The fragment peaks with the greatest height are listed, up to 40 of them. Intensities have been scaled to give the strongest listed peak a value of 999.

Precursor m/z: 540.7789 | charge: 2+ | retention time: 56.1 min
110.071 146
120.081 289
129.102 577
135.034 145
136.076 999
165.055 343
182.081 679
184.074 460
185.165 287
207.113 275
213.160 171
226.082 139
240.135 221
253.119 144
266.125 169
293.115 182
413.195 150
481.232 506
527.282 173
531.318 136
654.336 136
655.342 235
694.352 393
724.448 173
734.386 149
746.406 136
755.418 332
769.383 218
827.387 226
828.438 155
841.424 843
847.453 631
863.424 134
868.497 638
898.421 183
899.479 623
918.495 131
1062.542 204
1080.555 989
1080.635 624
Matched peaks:
182.081  y1
253.119  y2
694.352  y6
841.424  y7
240.135  b2
828.438  b7
899.479  b8
1080.555  precursor
120.081  imm F
136.076  imm Y
Peptide candidates:
  [-17.0265]-QKFGERVAY (99%)
Modifications: cyclisation to pyroglutamate on the N-terminus; Mass error: +3.0 ppm; Explained intensity: 40%; Backbone bonds with an ion: 4 of 8; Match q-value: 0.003; Observed mass: 1079.543 Da

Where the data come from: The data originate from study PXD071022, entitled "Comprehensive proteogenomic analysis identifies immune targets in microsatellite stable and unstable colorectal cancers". The sample originates from Homo sapiens. Undigested sample; no protease applied. The mass spectrometer was Orbitrap Ascend.